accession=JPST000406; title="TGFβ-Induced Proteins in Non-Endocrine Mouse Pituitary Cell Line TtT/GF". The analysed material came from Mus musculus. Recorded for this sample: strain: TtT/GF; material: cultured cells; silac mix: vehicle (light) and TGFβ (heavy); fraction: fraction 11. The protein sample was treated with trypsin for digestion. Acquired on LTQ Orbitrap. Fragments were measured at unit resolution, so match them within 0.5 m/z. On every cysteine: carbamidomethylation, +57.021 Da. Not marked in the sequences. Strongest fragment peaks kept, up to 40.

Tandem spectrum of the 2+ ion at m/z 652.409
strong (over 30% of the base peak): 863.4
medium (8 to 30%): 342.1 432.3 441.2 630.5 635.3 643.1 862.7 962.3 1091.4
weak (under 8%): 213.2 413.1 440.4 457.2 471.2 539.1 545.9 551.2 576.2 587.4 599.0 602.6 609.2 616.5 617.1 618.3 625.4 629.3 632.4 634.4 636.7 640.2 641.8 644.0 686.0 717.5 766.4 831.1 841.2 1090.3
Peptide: VLEVPPIVYLR(+6) [0.99]
Mods: a heavy SILAC label on R11; Formula: C57[13C]6H104N14O15; Matched intensity: 71%; Bonds covered: 6 of 10; Source protein: Cytosolic acyl coenzyme A thioester hydrolase (Acot7, Q91V12); Taxon: Mus musculus; Observed mass: 1302.803 Da
Annotation:
m/z 213.2: b2
m/z 342.1: b3
m/z 413.1: a4
m/z 432.3: y7^2+
m/z 441.2: b4
m/z 457.2: y3
m/z 617.1: b6-H2O
m/z 618.3: b6-H2O M+1
m/z 635.3: b6
m/z 643.1: prec-H2O^2+
m/z 766.4: y6
m/z 863.4: y7
m/z 962.3: y8
m/z 1091.4: y9